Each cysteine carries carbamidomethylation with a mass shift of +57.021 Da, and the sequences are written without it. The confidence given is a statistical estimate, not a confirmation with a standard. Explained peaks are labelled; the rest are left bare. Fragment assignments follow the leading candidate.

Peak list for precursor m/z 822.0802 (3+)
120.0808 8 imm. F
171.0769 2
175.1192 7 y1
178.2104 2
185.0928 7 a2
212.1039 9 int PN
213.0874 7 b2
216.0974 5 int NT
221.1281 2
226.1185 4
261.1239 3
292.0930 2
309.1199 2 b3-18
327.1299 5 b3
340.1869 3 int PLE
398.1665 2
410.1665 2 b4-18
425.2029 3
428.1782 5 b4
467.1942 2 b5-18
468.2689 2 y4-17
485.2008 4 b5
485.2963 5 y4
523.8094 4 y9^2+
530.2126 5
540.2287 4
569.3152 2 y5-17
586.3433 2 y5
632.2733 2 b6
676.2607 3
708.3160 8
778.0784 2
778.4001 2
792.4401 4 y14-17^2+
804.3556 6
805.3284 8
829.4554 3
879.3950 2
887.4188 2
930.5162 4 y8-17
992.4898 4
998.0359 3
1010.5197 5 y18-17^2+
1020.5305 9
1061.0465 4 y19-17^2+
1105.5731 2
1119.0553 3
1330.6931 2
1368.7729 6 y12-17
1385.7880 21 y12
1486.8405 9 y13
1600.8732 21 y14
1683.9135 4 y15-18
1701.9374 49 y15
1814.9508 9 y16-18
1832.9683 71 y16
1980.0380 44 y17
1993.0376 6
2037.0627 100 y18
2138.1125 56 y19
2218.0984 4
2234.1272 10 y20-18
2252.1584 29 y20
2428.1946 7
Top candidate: DPNTGFMTNTPLEVFTITPGRR
Confidence: very strong, 99%
Modifications: none
Formula: C108H170N30O34S
Mass error: -1.2 ppm
Observed mass: 2463.219 Da
Residues whose order the peaks leave open: D1-P2, P11-E13, V14-I17, P19-R21

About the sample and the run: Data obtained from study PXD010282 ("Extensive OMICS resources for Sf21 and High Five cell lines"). Species listed for the study: Spodoptera frugiperda and Trichoplusia ni. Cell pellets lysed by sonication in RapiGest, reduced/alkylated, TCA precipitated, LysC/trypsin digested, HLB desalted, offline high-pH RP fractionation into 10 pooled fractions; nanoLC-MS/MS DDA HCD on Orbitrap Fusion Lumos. Recorded for this sample: strain: High Five; material: cells; extract: tryptic peptides, high pH reversed-phase prefractionated; method: MaxQuant Andromeda peak list, HCD FTMS. Proteolysis: trypsin. These are deconvoluted peaks, so an ion of higher charge, the precursor included, can appear at its 1+ m/z.